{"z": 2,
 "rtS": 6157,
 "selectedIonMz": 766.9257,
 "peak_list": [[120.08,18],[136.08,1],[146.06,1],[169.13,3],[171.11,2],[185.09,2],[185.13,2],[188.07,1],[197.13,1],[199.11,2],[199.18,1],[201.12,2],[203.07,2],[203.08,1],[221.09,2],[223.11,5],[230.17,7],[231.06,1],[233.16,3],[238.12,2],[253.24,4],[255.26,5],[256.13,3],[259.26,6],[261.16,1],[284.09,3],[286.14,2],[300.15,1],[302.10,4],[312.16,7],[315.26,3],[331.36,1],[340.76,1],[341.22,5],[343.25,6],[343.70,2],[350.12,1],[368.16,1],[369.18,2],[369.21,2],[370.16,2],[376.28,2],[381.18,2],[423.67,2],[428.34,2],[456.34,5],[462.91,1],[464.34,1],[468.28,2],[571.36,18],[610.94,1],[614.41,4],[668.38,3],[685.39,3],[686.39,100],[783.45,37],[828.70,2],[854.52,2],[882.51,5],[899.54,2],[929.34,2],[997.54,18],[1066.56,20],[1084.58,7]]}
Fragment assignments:
- 223.11: y2 +FG
- 343.25: b1 +[+229.1629]-L
- 456.34: b2 +L
- 571.36: b3 +D
- 686.39: b4 +D
- 783.45: b5 +P
- 882.51: b6 +V
- 997.54: b7 +D
- 1084.58: b8 +S
- 668.38: b4-H2O
- 1066.56: b8-H2O
- 315.26: a1
- 428.34: a2
- 854.52: a6
- 169.13: PV-CO internal
- 197.13: PV internal
- 201.12: SI internal
- 203.07: DS internal
- 231.06: DD internal
- 233.16: IF-CO internal
- 261.16: IF internal
- 312.16: DPV internal
- 120.08: imm. F
- 230.17: intact tag
Interpretation: [+229.1629]-LLDDPVDSIIFG
Assignment confidence: very strong, 99%
Monoisotopic mass: 1531.8337 Da; Precursor error: +2.1 ppm; Share of listed intensity explained: 76%; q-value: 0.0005; From protein: Cupin type-1 domain-containing protein (KIW84_024656, A0A9D5BCZ9); Position in protein: 400-411

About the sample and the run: Derived from Lathyrus oleraceus subsp. oleraceus. The sample: material: seed protein isolate. For digestion, trypsin was used. The data come from Q Exactive.